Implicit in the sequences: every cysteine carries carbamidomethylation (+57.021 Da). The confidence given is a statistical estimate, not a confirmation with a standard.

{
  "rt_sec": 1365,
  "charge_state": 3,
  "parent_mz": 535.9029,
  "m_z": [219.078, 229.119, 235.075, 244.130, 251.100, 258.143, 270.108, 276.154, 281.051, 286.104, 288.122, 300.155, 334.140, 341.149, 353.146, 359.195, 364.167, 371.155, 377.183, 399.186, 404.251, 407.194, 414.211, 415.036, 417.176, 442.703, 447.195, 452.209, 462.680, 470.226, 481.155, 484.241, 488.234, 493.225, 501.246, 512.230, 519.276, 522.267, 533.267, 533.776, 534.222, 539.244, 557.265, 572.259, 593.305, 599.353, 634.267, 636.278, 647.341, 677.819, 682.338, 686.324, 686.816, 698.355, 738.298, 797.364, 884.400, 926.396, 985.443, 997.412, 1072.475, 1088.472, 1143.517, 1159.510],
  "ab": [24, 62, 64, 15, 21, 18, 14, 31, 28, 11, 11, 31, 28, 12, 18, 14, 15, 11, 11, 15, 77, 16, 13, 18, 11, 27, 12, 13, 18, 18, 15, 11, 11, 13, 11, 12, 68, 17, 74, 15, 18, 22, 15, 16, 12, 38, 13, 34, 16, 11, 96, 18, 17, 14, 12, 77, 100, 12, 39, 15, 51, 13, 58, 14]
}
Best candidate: SM(ox)VEASTSDYDKEK
Estimated confidence: very high
Other contenders: none
Theoretical neutral mass: 1604.6876 Da; Precursor error: -0.4 ppm; Bond coverage: 11 of 13; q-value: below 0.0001; Order not fixed by the main ion series: S1-M2, E13-K14
Identified fragments: 276.154 = y2 +EK, 404.251 = y3 +K, 519.276 = y4 +D, 682.338 = y5 +Y, 797.364 = y6 +D, 399.186 = y6++, 884.400 = y7 +S, 442.703 = y7++, 985.443 = y8 +T, 493.225 = y8++, 1072.475 = y9 +S, 1143.517 = y10 +A, 572.259 = y10++, 235.075 = b2 +SM(ox), 334.140 = b3 +V, 534.222 = b5 +EA, 258.143 = y2-H2O, 470.226 = b5-CH4SO, 229.119 = int(VE), 244.130 = int(DK), 300.155 = int(VEA), 407.194 = int(YDK), 481.155 = int(SDYD)

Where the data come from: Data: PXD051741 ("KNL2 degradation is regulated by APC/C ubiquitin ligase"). The sample derives from Arabidopsis thaliana. Sample conditions: extract: IgG bead affinity purification, in-gel tryptic digest. The digesting enzyme was trypsin. The instrument in this experiment was maXis.